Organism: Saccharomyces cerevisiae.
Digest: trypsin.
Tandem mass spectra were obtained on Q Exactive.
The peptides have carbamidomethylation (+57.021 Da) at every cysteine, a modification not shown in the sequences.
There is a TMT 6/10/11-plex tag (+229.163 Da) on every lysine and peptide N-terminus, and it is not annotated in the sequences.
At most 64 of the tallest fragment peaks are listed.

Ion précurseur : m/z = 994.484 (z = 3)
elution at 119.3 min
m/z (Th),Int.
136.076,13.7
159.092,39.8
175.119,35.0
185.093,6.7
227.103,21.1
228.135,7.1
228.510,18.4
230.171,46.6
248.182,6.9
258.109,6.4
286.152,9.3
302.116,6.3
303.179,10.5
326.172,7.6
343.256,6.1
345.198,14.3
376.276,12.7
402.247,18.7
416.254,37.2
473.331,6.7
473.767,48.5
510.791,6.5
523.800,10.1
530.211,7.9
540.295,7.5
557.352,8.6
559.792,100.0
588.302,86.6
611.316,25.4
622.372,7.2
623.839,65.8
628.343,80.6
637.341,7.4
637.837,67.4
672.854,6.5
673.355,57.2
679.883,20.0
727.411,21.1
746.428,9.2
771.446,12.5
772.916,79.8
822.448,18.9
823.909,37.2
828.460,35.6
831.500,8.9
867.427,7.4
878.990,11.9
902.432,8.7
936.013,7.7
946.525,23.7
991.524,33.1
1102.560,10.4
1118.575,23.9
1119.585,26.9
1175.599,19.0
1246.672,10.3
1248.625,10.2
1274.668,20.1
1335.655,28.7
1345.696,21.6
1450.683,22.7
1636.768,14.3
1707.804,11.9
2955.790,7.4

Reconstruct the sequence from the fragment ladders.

From precursor m/z 994.484 and charge 3+, the neutral mass comes to 2980.430 Da.

y-ion series, C-terminus onward, starting at 19.018 (water plus a proton):
y1 175.119: +156.101 = R
y2 303.179: +128.060 = Q
y3 402.247: +99.068 = V
y5 628.343: +226.096 = a gap that could be E + P
y6 727.411: +99.068 = V
y7 828.460: +101.049 = T
y8 991.524: +163.064 = Y
y9 1119.585: +128.061 = Q
y10 1248.625: +129.040 = E
y11 1335.655: +87.030 = S
y12 1450.683: +115.028 = D
y13 1636.768: +186.085 = W
y14 1707.804: +71.036 = A
Step from the last y ion to MH+: 1273.63 = residues left unassigned

b ions in order from the N-terminus, measured from a proton (1.007):
b? 831.500: +830.493 = residues left unassigned
b? 946.525: +115.025 = D
b? 1118.575: +172.050 = a gap that could be D + G
b? 1175.599: +57.024 = G
b? 1274.668: +99.069 = V
b? 1345.696: +71.028 = A

Together the steps give <gap 830.493>D<gap 172.050>GVAWDSEQYTV<gap 226.096>VQR, with each open stretch written as its mass.

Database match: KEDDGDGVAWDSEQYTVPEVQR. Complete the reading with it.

[+229.1629]-K[+229.1629]ED weighs 830.490, for the gap of 830.493.
GD weighs 172.048, for the gap of 172.050.
PE weighs 226.095, for the gap of 226.096.
Peptide mass: 2980.446 Da (calculated).

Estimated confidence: firm
Assigned peaks: 175.119 = y1+ | 303.179 = y2+ | 402.247 = y3+ | 628.343 = y5+ | 727.411 = y6+ | 828.460 = y7+ | 991.524 = y8+ | 1119.585 = y9+ | 1248.625 = y10+ | 1335.655 = y11+ | 1450.683 = y12+ | 1636.768 = y13+ | 1707.804 = y14+ | 831.500 = b3+ | 416.254 = b3++ | 946.525 = b4+ | 473.767 = b4++ | 1118.575 = b6+ | 559.792 = b6++ | 1175.599 = b7+ | 588.302 = b7++ | 1274.668 = b8+ | 637.837 = b8++ | 1345.696 = b9+ | 673.355 = b9++ | 823.909 = b11++ | 867.427 = b12++ | 286.152 = y2-NH3+ | 611.316 = y5-NH3+ | 1102.560 = y9-NH3+ | 1246.672 = a8+ | 227.103 = internal PE | 228.135 = internal VQ | 258.109 = internal EQ | 302.116 = internal WD | 326.172 = internal VPE | 136.076 = immonium Y | 159.092 = immonium W | 230.171 = whole tag